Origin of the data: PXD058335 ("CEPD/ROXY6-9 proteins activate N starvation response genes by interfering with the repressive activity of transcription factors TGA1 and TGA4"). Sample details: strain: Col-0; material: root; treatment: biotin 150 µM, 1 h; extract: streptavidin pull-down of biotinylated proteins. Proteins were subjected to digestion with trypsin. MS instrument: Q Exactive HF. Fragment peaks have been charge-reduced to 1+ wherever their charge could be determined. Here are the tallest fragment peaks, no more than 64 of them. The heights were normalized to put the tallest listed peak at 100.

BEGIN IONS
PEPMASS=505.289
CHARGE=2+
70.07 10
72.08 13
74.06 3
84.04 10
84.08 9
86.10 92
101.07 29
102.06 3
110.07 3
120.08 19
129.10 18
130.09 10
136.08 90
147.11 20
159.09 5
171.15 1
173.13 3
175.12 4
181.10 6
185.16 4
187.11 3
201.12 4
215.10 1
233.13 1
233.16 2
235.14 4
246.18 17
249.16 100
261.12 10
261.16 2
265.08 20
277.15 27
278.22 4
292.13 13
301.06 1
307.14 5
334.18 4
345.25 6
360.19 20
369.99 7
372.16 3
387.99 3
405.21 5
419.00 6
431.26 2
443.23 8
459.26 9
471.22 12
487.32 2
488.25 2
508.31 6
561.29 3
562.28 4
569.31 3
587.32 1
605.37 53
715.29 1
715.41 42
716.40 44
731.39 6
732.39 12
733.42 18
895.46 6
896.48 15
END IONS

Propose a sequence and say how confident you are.
LYQPYVVK - secure, 99%

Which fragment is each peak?
| m/z | ion |
|---|---|
| 147.11 | y1 |
| 246.18 | y2 |
| 345.25 | y3 |
| 508.31 | y4 |
| 605.37 | y5 |
| 733.42 | y6 |
| 896.48 | y7 |
| 277.15 | b2 |
| 405.21 | b3 |
| 129.10 | y1-H2O |
| 130.09 | y1-NH3 |
| 716.40 | y6-NH3 |
| 249.16 | a2 |
| 233.13 | int PY-CO |
| 261.12 | int PY |
| 292.13 | int YQ |
| 360.19 | int PYV |
| 459.26 | int PYVV |
| 488.25 | int QPYV |
| 70.07 | Imm-P |
| 72.08 | Imm-V |
| 84.04 | Imm-Q-NH3 |
| 84.08 | Imm-K-NH3 |
| 86.10 | Imm-L/I |
| 101.07 | Imm-Q |
| 136.08 | Imm-Y |

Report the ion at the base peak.
m/z 249.16 is labelled a2, which refers to the first 2 residues (LY), charge 1+, minus CO.

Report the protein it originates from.
Acetyl-CoA carboxylase 1 (ACC1, Q38970), residues 1079 to 1086 (not unique: other genes encoding it, 8).